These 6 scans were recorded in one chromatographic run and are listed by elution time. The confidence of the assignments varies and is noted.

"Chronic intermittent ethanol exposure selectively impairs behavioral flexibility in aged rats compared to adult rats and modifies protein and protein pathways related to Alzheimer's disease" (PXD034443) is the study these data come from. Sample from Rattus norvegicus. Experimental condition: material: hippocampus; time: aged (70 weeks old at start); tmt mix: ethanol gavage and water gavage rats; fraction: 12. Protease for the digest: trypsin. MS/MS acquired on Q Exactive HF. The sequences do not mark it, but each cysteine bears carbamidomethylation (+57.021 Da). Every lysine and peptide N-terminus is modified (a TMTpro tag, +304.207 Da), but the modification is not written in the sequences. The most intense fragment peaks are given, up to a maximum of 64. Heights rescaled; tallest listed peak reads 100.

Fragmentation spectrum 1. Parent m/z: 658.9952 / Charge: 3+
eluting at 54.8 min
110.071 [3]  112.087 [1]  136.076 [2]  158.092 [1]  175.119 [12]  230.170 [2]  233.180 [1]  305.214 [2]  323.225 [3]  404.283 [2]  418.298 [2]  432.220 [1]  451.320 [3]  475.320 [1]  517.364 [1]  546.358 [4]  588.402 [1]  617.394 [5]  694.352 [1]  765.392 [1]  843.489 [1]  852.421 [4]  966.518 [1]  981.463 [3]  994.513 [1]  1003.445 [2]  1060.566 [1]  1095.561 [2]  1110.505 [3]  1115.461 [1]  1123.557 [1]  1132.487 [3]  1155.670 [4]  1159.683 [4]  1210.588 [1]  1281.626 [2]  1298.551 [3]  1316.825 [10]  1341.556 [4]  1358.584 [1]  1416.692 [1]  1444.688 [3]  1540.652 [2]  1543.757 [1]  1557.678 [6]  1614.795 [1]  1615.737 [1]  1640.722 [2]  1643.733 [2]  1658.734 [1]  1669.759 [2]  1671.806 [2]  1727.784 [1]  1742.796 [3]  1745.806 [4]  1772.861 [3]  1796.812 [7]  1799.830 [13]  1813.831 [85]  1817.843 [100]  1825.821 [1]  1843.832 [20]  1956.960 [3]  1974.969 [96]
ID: LGAAPEEESAYVAGER with a sodium ion in place of a proton (+21.982 Da) (unlocalised) 90%
Source protein: NSFL1 cofactor p47 (Nsfl1c, O35987); Organism: Rattus norvegicus; Precursor neutral mass: 1973.964 Da
Ions assigned: 112.087 = immonium R-NH3, 136.076 = immonium Y, 158.092 = y1-NH3, 175.119 = y1, 305.214 = whole tag, 418.298 = b1, 432.220 = y4, 475.320 = b2, 546.358 = b3, 617.394 = b4, 694.352 = y6, 765.392 = y7, 843.489 = b6, 852.421 = y8, 966.518 = a7, 981.463 = y9, 994.513 = b7, 1095.561 = a8, 1115.461 = y10-NH3, 1123.557 = b8, 1132.487 = y10, 1210.588 = b9, 1281.626 = b10, 1341.556 = y12-NH3, 1358.584 = y12, 1416.692 = a11, 1444.688 = b11, 1540.652 = y15-NH3, 1543.757 = b12, 1557.678 = y15, 1614.795 = b13, 1671.806 = b14, 1974.969 = precursor

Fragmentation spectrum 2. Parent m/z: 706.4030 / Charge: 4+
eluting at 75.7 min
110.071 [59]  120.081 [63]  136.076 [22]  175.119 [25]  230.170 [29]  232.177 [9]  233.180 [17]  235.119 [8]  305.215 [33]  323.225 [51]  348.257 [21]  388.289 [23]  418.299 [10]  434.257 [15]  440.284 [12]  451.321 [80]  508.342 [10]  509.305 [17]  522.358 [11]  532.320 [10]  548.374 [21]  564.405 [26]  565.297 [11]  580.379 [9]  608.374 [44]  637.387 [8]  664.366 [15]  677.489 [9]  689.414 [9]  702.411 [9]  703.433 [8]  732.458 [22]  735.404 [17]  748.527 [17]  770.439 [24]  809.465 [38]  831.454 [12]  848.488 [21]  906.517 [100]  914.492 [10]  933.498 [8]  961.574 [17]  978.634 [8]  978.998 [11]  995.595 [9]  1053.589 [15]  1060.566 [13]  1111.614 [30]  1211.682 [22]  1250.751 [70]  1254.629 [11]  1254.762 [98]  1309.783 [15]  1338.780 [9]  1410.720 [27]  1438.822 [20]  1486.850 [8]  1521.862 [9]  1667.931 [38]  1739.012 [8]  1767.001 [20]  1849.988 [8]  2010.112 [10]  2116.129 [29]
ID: FGVPGDKETQVFPPANALPAR via the M+3 peak 99%
Monoisotopic mass: 2818.5627 Da; Precursor neutral mass: 2821.583 Da (M+3 peak)
Ions assigned: 120.081 = immonium F, 175.119 = y1, 305.215 = whole tag, 509.305 = b2, 580.379 = a3, 608.374 = b3, 702.411 = internal-PGDK, 770.439 = b9²⁺, 809.465 = y8, 831.454 = internal-PGDKE, 906.517 = y9, 1053.589 = y10, 1309.783 = b7, 1438.822 = b8, 1521.862 = b9-H2O, 1667.931 = b10, 1739.012 = a11, 1767.001 = b11

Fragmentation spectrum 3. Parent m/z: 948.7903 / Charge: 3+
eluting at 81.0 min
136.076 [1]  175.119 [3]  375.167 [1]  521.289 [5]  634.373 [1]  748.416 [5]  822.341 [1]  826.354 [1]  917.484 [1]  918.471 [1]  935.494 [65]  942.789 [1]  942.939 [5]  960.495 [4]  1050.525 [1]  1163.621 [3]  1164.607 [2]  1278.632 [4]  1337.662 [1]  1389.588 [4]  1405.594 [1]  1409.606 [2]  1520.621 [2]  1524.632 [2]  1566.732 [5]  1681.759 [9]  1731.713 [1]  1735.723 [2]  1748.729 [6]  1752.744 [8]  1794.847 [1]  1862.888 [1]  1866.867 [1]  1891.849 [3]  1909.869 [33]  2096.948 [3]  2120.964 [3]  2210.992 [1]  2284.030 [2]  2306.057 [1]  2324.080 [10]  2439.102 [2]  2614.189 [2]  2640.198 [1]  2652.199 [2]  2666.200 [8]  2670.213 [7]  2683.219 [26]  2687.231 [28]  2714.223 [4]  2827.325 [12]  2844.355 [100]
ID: TDLNPDNLQGGDDLDPNYVLSSR, carrying a sodium ion in place of a proton (+21.982 Da) at an undetermined site 90%
Source protein: Creatine kinase B-type (Ckb, P07335); Organism: Rattus norvegicus; Precursor neutral mass: 2843.349 Da
Ions assigned: 136.076 = immonium Y, 175.119 = y1, 375.167 = internal-PNY, 521.289 = b2, 634.373 = b3, 748.416 = b4, 917.484 = y8-H2O, 918.471 = y8-NH3, 935.494 = y8, 942.789 = precursor-H2O³⁺, 1050.525 = y9, 1278.632 = y11, 1337.662 = b9, 1566.732 = b12, 1681.759 = b13, 1794.847 = b14, 1862.888 = y17, 1891.849 = b15-H2O, 1909.869 = b15, 2096.948 = y19, 2120.964 = b17, 2210.992 = y20, 2284.030 = b18, 2306.057 = y21-H2O, 2324.080 = y21, 2439.102 = y22, 2844.355 = precursor

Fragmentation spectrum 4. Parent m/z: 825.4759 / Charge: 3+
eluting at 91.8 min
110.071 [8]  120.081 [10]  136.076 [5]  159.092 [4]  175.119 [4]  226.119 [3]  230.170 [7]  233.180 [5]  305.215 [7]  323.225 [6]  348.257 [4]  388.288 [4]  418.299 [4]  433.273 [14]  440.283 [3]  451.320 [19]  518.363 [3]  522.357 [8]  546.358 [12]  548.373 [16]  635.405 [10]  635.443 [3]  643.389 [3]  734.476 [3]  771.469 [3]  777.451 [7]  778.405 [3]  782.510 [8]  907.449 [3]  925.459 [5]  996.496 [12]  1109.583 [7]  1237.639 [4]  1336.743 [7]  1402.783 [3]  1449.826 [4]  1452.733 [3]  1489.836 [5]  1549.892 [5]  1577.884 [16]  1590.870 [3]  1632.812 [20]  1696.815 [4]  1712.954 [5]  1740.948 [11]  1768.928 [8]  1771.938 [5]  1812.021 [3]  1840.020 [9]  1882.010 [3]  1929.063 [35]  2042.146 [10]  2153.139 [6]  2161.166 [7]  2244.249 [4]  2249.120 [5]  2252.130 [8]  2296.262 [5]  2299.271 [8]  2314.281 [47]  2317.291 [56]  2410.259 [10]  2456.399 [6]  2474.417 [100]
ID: QLPQLTSLELQYVSPK, carrying a sodium ion in place of a proton (+21.982 Da) at an undetermined site 90%
Source protein: Serine/threonine-protein kinase mTOR (Mtor, P42346); Organism: Rattus norvegicus; Precursor neutral mass: 2473.406 Da
Ions assigned: 136.076 = immonium Y, 305.215 = whole tag, 433.273 = b1, 451.320 = y1, 518.363 = a2, 546.358 = b2, 548.373 = y2, 635.405 = y3, 734.476 = y4, 771.469 = b4, 1336.743 = b9, 1402.783 = y9, 1449.826 = b10, 1549.892 = a11, 1577.884 = b11, 1590.870 = y11, 1712.954 = a12, 1740.948 = b12, 1812.021 = a13, 1840.020 = b13, 1929.063 = y14, 2042.146 = y15, 2474.417 = precursor

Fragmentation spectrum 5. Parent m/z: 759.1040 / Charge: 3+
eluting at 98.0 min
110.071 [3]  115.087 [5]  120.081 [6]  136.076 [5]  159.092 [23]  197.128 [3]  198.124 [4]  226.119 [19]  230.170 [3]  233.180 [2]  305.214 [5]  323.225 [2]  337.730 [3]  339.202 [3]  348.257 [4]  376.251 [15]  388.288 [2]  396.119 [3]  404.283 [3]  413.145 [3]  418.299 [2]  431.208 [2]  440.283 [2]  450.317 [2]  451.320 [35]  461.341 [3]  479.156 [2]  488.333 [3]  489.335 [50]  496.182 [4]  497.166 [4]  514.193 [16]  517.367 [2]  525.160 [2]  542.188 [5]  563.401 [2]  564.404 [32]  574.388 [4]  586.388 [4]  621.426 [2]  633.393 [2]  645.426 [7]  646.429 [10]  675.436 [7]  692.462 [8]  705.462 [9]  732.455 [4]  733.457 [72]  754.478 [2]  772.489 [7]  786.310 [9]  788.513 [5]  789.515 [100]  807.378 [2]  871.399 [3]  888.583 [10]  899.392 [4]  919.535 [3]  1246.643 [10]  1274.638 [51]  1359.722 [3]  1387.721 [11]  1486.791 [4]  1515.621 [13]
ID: ALPFWN(-17.03)EEIVPQIK 70%
Precursor neutral mass: 2274.290 Da
Ions assigned: 120.081 = immonium F, 159.092 = immonium W, 197.128 = internal-VP, 198.124 = internal-PQ-CO, 226.119 = internal-PQ, 305.214 = whole tag, 339.202 = internal-PQI, 348.257 = a1, 376.251 = b1, 413.145 = internal-WN(-17.03)E, 431.208 = internal-PFW, 451.320 = y1, 461.341 = a2, 489.335 = b2, 542.188 = internal-WN(-17.03)EE, 564.404 = y2, 586.388 = b3, 675.436 = y3-NH3, 692.462 = y3, 705.462 = a4, 733.457 = b4, 772.489 = y4-NH3, 786.310 = internal-PFWN(-17.03)EE, 789.515 = y4, 888.583 = y5, 919.535 = b5, 1246.643 = a8, 1274.638 = b8, 1359.722 = a9, 1387.721 = b9, 1486.791 = b10

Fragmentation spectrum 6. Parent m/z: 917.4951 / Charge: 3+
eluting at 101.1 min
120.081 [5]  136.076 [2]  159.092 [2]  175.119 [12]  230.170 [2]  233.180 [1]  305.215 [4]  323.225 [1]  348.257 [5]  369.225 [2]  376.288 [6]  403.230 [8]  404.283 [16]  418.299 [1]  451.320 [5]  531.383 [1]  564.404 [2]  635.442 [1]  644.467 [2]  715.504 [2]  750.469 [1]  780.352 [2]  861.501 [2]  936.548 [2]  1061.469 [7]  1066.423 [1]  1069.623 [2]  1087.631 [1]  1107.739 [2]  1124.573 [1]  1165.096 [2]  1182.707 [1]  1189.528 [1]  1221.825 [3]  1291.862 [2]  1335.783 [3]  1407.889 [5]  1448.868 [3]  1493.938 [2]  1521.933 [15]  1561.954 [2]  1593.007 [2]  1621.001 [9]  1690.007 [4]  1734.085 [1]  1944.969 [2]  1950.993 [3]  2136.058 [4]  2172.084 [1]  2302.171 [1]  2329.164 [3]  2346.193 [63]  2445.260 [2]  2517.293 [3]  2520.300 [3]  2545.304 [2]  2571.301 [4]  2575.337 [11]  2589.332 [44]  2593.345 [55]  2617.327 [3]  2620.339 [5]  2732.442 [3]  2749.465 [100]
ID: unidentified
Precursor neutral mass: 2749.463 Da